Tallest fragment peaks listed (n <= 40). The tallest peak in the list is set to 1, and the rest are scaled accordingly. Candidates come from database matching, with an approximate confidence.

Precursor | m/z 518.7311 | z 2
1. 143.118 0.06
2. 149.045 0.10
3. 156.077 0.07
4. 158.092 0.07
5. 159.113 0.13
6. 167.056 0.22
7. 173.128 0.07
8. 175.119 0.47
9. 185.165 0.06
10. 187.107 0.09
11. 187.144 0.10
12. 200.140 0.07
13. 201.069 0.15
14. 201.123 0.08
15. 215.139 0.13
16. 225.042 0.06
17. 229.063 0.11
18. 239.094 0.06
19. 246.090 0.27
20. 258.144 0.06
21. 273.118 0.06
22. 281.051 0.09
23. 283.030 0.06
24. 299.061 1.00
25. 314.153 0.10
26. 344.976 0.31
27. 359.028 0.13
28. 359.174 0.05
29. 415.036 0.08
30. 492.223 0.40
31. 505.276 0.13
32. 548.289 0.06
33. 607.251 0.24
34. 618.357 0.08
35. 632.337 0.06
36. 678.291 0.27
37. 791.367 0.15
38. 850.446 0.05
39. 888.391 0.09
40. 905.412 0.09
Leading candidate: MNLADAMDR
P(correct): 0.99
Chemical formula: C40H69N13O15S2 | Calculated mass: 1035.4478 Da | Share of listed intensity explained: 38% | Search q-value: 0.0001 | From protein: inositol-3-phosphate synthase (MMYC01_209358, A0A175VRJ6) | Species: Madurella mycetomatis | Precursor neutral mass: 1035.448 Da
Annotation: 158.09 is y1-NH3; 175.12 is y1; 229.06 is b2-NH3; 246.09 is b2; 273.12 is y2-NH3; 359.17 is b3; 492.22 is y4; 607.25 is y5; 678.29 is y6; 791.37 is y7; 888.39 is y8-NH3; 905.41 is y8

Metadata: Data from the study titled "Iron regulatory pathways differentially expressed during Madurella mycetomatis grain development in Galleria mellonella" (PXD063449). The sample comes from Madurella mycetomatis. The peptides come from proteins digested with trypsin. Peptides were fragmented with HCD and the spectra were recorded on Q Exactive.